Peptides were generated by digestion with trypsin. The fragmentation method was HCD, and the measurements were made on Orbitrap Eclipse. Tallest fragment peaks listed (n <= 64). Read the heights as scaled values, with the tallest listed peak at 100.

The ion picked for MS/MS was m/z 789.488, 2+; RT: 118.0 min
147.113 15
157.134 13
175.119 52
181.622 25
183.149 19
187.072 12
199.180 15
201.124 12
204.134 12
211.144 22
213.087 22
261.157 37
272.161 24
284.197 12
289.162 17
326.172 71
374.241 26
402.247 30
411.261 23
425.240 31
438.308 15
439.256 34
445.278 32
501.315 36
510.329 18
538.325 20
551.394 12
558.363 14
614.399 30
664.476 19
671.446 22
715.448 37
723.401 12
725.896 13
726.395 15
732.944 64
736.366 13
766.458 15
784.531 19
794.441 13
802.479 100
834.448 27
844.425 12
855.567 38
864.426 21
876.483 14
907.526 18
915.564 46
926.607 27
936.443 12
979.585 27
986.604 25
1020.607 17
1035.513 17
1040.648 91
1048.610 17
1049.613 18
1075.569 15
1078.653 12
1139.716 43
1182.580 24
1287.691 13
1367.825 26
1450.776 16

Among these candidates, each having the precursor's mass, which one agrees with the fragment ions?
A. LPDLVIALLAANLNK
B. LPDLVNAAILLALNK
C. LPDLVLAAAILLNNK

LPDLVNAAILLALNK, listed as B.

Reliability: 0.99
Explained peaks: 147.113 [y1] | 183.149 [a2] | 211.144 [b2] | 213.087 [internal PD] | 261.157 [y2] | 326.172 [b3] | 374.241 [y3] | 411.261 [a4] | 425.240 [internal PDLV] | 439.256 [b4] | 445.278 [y4] | 510.329 [a5] | 538.325 [b5] | 558.363 [y5] | 671.446 [y6] | 723.401 [b7] | 732.944 [y14^2] | 784.531 [y7] | 794.441 [b8] | 855.567 [y8] | 907.526 [b9] | 926.607 [y9] | 1020.607 [b10] | 1040.648 [y10] | 1139.716 [y11] | 1367.825 [y13]
Likely also present: KPLVIIAEDVDGEALSTLVLNR [z=3] - 175.119 [y1] | 289.162 [y2] | 402.247 [y3] | 438.308 [b4] | 501.315 [y4] | 551.394 [b5] | 614.399 [y5] | 664.476 [b6] | 715.448 [y6] | 802.479 [y7] | 915.564 [y8] | 979.585 [b9] | 986.604 [y9] | 1078.653 [b10] | 1287.691 [y12] | 1450.776 [b14]